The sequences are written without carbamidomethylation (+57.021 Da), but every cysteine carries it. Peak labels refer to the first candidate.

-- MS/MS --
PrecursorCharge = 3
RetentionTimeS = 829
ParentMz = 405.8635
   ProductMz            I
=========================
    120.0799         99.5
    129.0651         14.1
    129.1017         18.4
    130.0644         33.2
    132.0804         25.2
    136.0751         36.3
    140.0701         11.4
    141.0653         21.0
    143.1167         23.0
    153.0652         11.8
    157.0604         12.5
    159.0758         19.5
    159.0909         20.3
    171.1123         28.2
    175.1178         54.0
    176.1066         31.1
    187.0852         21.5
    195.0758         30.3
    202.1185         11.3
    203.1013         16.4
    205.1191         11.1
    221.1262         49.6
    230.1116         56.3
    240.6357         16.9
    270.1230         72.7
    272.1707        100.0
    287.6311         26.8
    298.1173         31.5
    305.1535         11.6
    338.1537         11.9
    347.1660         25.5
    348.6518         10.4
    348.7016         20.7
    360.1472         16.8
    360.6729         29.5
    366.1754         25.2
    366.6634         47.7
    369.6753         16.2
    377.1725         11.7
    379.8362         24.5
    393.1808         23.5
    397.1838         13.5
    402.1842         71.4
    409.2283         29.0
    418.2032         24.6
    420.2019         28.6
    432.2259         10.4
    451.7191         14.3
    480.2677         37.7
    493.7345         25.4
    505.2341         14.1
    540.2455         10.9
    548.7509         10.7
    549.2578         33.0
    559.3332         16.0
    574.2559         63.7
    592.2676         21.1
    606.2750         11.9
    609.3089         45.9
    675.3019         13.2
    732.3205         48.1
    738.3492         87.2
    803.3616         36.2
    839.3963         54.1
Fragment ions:
175.12: y1
272.17: y2
409.23: y3
205.12: y3(2+)
480.27: y4
240.64: y4(2+)
609.31: y5
305.15: y5(2+)
738.35: y6
369.68: y6(2+)
839.40: y7
420.20: y7(2+)
493.73: y8(2+)
230.11: b2
360.67: y6-H2O(2+)
548.75: y9-H2O(2+)
549.26: y9-NH3(2+)
202.12: a2
120.08: immonium F
Call: TQFTEEAHPR
Estimated confidence: very high, 99%
Lower-ranked matches: none close
Mass error: +0.6 ppm; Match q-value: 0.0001; Taxon: Caenorhabditis elegans; Precursor neutral mass: 1214.569 Da

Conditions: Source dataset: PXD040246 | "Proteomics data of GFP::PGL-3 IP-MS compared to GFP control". This sample is of Caenorhabditis elegans origin. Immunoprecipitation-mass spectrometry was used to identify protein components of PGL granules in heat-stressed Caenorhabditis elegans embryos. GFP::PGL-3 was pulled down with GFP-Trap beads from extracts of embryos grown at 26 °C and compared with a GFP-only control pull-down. The sample: material: embryos; treatment: heat stress (26 °C); extract: GFP-Trap immunoprecipitation. Digestion enzyme: trypsin. The instrument in this experiment was Orbitrap Exploris 480; ions were fragmented by HCD.